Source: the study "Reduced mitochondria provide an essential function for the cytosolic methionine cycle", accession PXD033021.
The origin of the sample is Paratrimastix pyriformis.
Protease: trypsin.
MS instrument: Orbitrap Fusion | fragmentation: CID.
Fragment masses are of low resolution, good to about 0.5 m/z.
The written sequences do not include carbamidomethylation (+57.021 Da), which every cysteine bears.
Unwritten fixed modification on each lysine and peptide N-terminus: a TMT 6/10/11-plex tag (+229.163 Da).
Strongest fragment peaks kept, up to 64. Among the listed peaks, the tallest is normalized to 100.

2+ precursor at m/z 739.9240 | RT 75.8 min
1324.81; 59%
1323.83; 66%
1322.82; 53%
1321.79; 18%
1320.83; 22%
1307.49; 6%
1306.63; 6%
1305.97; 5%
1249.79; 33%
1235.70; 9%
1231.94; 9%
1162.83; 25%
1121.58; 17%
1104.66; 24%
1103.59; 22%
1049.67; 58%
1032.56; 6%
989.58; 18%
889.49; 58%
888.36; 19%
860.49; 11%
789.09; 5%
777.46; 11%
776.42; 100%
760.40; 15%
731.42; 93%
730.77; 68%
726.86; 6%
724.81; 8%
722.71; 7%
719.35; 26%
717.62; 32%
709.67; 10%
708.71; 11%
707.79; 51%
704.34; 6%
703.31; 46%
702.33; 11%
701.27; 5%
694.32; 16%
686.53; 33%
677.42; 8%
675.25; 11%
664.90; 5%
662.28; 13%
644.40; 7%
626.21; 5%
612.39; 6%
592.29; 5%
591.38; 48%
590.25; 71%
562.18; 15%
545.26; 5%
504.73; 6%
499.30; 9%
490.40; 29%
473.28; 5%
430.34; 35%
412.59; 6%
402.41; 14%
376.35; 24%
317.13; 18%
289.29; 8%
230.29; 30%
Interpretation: SLCLGQTNK [near certain, 99%]
Modifications: only the fixed ones
Formula: C57[13C]8H113N15[15N]2O19S
Calculated monoisotopic mass: 1477.8328 Da
Bond coverage: 8 of 8
Observed mass: 1477.833 Da
Order taken from the database: none
Fragment matches: 289.29 -> a1, 317.13 -> b1, 376.35 -> y1, 402.41 -> a2, 430.34 -> b2, 473.28 -> y2-NH3, 490.40 -> y2, 562.18 -> a3, 590.25 -> b3, 701.27 -> y4-H2O, 702.33 -> y4-NH3, 703.31 -> b4, 704.34 -> b4 13C, 719.35 -> y4, 730.77 -> p-H2O++, 760.40 -> b5, 776.42 -> y5, 777.46 -> y5 13C, 860.49 -> a6, 888.36 -> b6, 889.49 -> y6, 989.58 -> b7, 1032.56 -> y7-NH3, 1049.67 -> y7, 1103.59 -> b8, 1162.83 -> y8